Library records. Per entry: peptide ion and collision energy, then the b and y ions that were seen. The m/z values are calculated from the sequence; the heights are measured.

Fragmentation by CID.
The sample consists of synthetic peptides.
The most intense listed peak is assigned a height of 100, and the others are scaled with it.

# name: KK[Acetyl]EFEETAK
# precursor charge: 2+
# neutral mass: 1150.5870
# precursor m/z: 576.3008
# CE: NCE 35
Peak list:
mz[218.15]=6 [y2]
mz[299.21]=12 [b2]
mz[319.20]=20 [y3]
mz[428.25]=8 [b3]
mz[448.24]=22 [y4]
mz[467.73]=4 [b7^2]
mz[503.25]=6 [b8^2]
mz[512.25]=26 [y8^2]
mz[704.36]=16 [b5]
mz[724.35]=30 [y6]
mz[833.40]=20 [b6]
mz[853.39]=65 [y7]
mz[934.45]=11 [b7]
mz[1005.49]=34 [b8]
mz[1023.50]=100 [y8]

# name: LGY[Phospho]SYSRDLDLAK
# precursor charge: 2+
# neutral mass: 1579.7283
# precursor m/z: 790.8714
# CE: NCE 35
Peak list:
mz[331.23]=38 [y3]
mz[414.14]=6 [b3]
mz[415.74]=2 [y7^2]
mz[446.26]=10 [y4]
mz[454.19]=1 [b7^2]
mz[501.17]=5 [b4]
mz[511.70]=3 [b8^2]
mz[540.79]=1 [y9^2]
mz[559.34]=36 [y5]
mz[568.24]=3 [b9^2]
mz[584.30]=4 [y10^2]
mz[625.76]=44 [b10^2]
mz[664.24]=4 [b5]
mz[674.37]=9 [y6]
mz[682.30]=11 [b11^2]
mz[705.82]=12 [y11^2]
mz[717.82]=8 [b12^2]
mz[734.33]=12 [y12^2]
mz[751.27]=28 [b6]
mz[830.47]=5 [y7]
mz[907.37]=9 [b7]
mz[917.51]=11 [y8]
mz[1022.40]=61 [b8]
mz[1080.57]=8 [y9]
mz[1135.48]=17 [b9]
mz[1167.60]=7 [y10]
mz[1250.51]=100 [b10]
mz[1363.59]=31 [b11]
mz[1434.63]=44 [b12]

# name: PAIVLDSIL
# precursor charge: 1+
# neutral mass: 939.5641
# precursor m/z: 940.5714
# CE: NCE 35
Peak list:
mz[282.18]=6 [b3]
mz[381.25]=18 [b4]
mz[494.33]=23 [b5]
mz[560.33]=5 [y5]
mz[609.36]=90 [b6]
mz[659.40]=5 [y6]
mz[696.39]=61 [b7]
mz[772.48]=2 [y7]
mz[809.48]=100 [b8]

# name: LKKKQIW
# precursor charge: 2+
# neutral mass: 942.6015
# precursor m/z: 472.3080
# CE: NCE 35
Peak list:
mz[205.10]=36 [y1]
mz[242.19]=27 [b2]
mz[313.72]=4 [b5^2]
mz[318.18]=12 [y2]
mz[351.72]=4 [y5^2]
mz[370.28]=78 [b3]
mz[415.77]=48 [y6^2]
mz[446.24]=18 [y3]
mz[498.38]=19 [b4]
mz[574.33]=23 [y4]
mz[626.43]=14 [b5]
mz[702.43]=100 [y5]
mz[739.52]=63 [b6]
mz[830.52]=4 [y6]

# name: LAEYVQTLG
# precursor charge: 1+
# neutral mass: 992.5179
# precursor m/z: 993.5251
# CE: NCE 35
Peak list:
mz[418.23]=2 [y4]
mz[576.30]=3 [b5]
mz[704.36]=9 [b6]
mz[805.41]=19 [b7]
mz[809.40]=1 [y7]
mz[918.49]=100 [b8]

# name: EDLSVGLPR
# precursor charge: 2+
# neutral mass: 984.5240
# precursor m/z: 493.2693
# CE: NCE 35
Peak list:
mz[175.12]=1 [y1]
mz[245.08]=4 [b2]
mz[272.17]=57 [y2]
mz[358.16]=5 [b3]
mz[371.23]=2 [y7^2]
mz[385.26]=11 [y3]
mz[428.75]=2 [y8^2]
mz[442.28]=100 [y4]
mz[445.19]=4 [b4]
mz[541.35]=20 [y5]
mz[544.26]=9 [b5]
mz[601.28]=2 [b6]
mz[628.38]=16 [y6]
mz[714.37]=7 [b7]
mz[741.46]=6 [y7]

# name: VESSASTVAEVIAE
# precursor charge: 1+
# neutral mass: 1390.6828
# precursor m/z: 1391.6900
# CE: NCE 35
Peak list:
mz[631.33]=4 [y6]
mz[662.30]=6 [b7]
mz[730.40]=4 [y7]
mz[761.37]=14 [b8]
mz[831.45]=2 [y8]
mz[832.40]=16 [b9]
mz[918.48]=2 [y9]
mz[961.45]=32 [b10]
mz[989.51]=4 [y10]
mz[1060.52]=88 [b11]
mz[1076.55]=1 [y11]
mz[1163.58]=4 [y12]
mz[1173.60]=100 [b12]
mz[1244.64]=77 [b13]

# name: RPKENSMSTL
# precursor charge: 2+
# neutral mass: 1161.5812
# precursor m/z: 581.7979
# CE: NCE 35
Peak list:
mz[233.15]=29 [y2]
mz[254.16]=71 [b2]
mz[313.17]=5 [b5^2]
mz[320.18]=10 [y3]
mz[382.26]=14 [b3]
mz[422.21]=7 [b7^2]
mz[451.22]=17 [y4]
mz[455.22]=5 [y8^2]
mz[465.73]=21 [b8^2]
mz[503.75]=5 [y9^2]
mz[511.30]=19 [b4]
mz[516.25]=86 [b9^2]
mz[538.25]=7 [y5]
mz[625.34]=19 [b5]
mz[652.30]=2 [y6]
mz[712.37]=17 [b6]
mz[781.34]=5 [y7]
mz[843.41]=100 [b7]
mz[909.43]=40 [y8]
mz[930.45]=40 [b8]
mz[1006.49]=7 [y9]
mz[1031.49]=2 [b9]

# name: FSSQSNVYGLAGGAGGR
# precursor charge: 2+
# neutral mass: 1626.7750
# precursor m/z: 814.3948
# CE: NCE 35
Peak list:
mz[289.16]=4 [y3]
mz[360.20]=3 [y4]
mz[417.22]=7 [y5]
mz[450.20]=2 [b4]
mz[474.24]=38 [y6]
mz[537.23]=2 [b5]
mz[545.28]=47 [y7]
mz[546.28]=9 [y12^2]
mz[651.27]=2 [b6]
mz[653.83]=2 [y14^2]
mz[658.36]=11 [y8]
mz[697.34]=10 [y15^2]
mz[715.38]=67 [y9]
mz[740.86]=2 [y16^2]
mz[750.34]=18 [b7]
mz[878.45]=100 [y10]
mz[913.41]=11 [b8]
mz[970.43]=3 [b9]
mz[977.52]=17 [y11]
mz[1083.51]=13 [b10]
mz[1091.56]=14 [y12]
mz[1154.55]=12 [b11]
mz[1178.59]=18 [y13]
mz[1211.57]=3 [b12]
mz[1268.59]=1 [b13]
mz[1306.65]=1 [y14]
mz[1339.63]=5 [b14]
mz[1396.65]=1 [b15]

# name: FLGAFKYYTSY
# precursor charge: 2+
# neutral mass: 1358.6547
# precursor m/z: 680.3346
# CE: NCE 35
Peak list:
mz[261.16]=20 [b2]
mz[269.11]=25 [y2]
mz[318.18]=11 [b3]
mz[370.16]=11 [y3]
mz[389.22]=18 [b4]
mz[412.69]=2 [y6^2]
mz[414.23]=2 [b7^2]
mz[486.23]=2 [y7^2]
mz[495.76]=2 [b8^2]
mz[521.75]=9 [y8^2]
mz[533.22]=14 [y4]
mz[536.29]=26 [b5]
mz[546.28]=8 [b9^2]
mz[550.26]=8 [y9^2]
mz[589.80]=18 [b10^2]
mz[606.80]=42 [y10^2]
mz[664.38]=15 [b6]
mz[696.29]=9 [y5]
mz[824.38]=28 [y6]
mz[827.45]=13 [b7]
mz[971.45]=56 [y7]
mz[990.51]=39 [b8]
mz[1042.49]=8 [y8]
mz[1091.56]=58 [b9]
mz[1099.51]=100 [y9]
mz[1178.59]=33 [b10]
mz[1212.59]=4 [y10]

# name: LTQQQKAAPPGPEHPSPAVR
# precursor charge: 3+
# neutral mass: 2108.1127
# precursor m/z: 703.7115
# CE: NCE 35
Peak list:
mz[382.21]=4 [y7^2]
mz[442.28]=3 [y4]
mz[471.26]=2 [b4]
mz[483.77]=1 [b9^2]
mz[495.26]=3 [y9^2]
mz[523.77]=2 [y10^2]
mz[529.31]=2 [y5]
mz[572.30]=9 [y11^2]
mz[599.31]=5 [b5]
mz[609.34]=1 [b12^2]
mz[620.83]=100 [y12^2]
mz[626.36]=41 [y6]
mz[656.34]=9 [y13^2]
mz[673.86]=2 [b13^2]
mz[691.86]=9 [y14^2]
mz[727.41]=1 [b6]
mz[742.39]=17 [b14^2]
mz[755.91]=14 [y15^2]
mz[763.42]=7 [y7]
mz[798.45]=3 [b7]
mz[819.94]=7 [y16^2]
mz[834.43]=2 [b16^2]
mz[869.48]=27 [b8]
mz[883.97]=5 [y17^2]
mz[892.46]=1 [y8]
mz[918.47]=1 [b18^2]
mz[948.00]=3 [y18^2]
mz[966.54]=2 [b9]
mz[968.01]=5 [b19^2]
mz[989.52]=3 [y9]
mz[1046.54]=3 [y10]
mz[1120.61]=3 [b11]
mz[1143.59]=4 [y11]
mz[1240.64]=2 [y12]
mz[1346.71]=2 [b13]

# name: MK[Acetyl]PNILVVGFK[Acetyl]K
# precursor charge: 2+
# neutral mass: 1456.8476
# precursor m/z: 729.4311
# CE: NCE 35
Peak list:
mz[302.15]=18 [b2]
mz[317.22]=3 [y2]
mz[399.21]=1 [b3]
mz[464.29]=3 [y3]
mz[469.28]=2 [b8^2]
mz[473.31]=1 [y8^2]
mz[513.25]=1 [b4]
mz[521.31]=8 [y4]
mz[530.33]=1 [y9^2]
mz[571.33]=2 [b10^2]
mz[578.86]=11 [y10^2]
mz[620.38]=9 [y5]
mz[626.33]=7 [b5]
mz[656.38]=2 [b11^2]
mz[663.91]=2 [y11^2]
mz[719.45]=17 [y6]
mz[739.42]=1 [b6]
mz[832.53]=8 [y7]
mz[838.49]=7 [b7]
mz[937.55]=7 [b8]
mz[945.61]=3 [y8]
mz[994.58]=2 [b9]
mz[1141.64]=2 [b10]
mz[1156.71]=100 [y10]
mz[1311.75]=4 [b11]

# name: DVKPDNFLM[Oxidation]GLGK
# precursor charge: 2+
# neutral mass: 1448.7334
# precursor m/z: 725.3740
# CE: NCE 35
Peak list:
mz[215.10]=1 [b2]
mz[317.68]=1 [y6^2]
mz[343.20]=3 [b3]
mz[374.24]=5 [y4]
mz[408.70]=2 [b7^2]
mz[440.25]=2 [b4]
mz[505.75]=2 [y9^2]
mz[521.28]=5 [y5]
mz[538.76]=1 [b9^2]
mz[554.28]=10 [y10^2]
mz[555.28]=11 [b5]
mz[567.27]=2 [b10^2]
mz[618.33]=71 [y11^2]
mz[623.81]=2 [b11^2]
mz[634.36]=4 [y6]
mz[652.32]=3 [b12^2]
mz[667.86]=74 [y12^2]
mz[669.32]=5 [b6]
mz[781.43]=4 [y7]
mz[816.39]=2 [b7]
mz[895.47]=14 [y8]
mz[929.47]=2 [b8]
mz[1010.50]=4 [y9]
mz[1076.51]=3 [b9]
mz[1107.55]=100 [y10]
mz[1133.53]=2 [b10]
mz[1235.65]=2 [y11]
mz[1246.61]=5 [b11]
mz[1303.64]=2 [b12]